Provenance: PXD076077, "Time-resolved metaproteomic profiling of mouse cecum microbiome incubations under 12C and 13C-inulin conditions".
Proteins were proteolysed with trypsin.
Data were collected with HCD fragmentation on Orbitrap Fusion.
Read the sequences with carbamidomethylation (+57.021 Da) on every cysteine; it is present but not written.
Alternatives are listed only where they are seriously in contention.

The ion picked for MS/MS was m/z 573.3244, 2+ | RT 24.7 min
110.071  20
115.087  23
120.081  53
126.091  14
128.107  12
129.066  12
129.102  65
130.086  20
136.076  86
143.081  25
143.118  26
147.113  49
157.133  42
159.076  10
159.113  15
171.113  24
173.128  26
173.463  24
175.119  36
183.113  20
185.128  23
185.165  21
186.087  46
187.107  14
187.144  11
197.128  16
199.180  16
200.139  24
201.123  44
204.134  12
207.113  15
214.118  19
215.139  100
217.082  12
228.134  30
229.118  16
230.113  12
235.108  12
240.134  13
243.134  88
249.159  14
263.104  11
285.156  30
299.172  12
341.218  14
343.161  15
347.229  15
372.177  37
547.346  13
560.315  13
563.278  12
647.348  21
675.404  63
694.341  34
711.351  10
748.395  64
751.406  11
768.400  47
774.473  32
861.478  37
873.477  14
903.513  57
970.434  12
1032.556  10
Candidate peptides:
* LEEVGATVTVK, 99%
PTMs: none
Formula: C50H88N12O18
Error: +0.3 ppm
Share of listed intensity explained: 34%
Cleavages seen: 7 of 10
Precursor neutral mass: 1144.634 Da
Annotation:
129.102 → y1-H2O
130.086 → y1-NH3
147.113 → y1
215.139 → a2
228.134 → int(VGA)
230.113 → int(GAT)
243.134 → b2
347.229 → y3
372.177 → b3
547.346 → y5
675.404 → y7
774.473 → y8
903.513 → y9
1032.556 → y10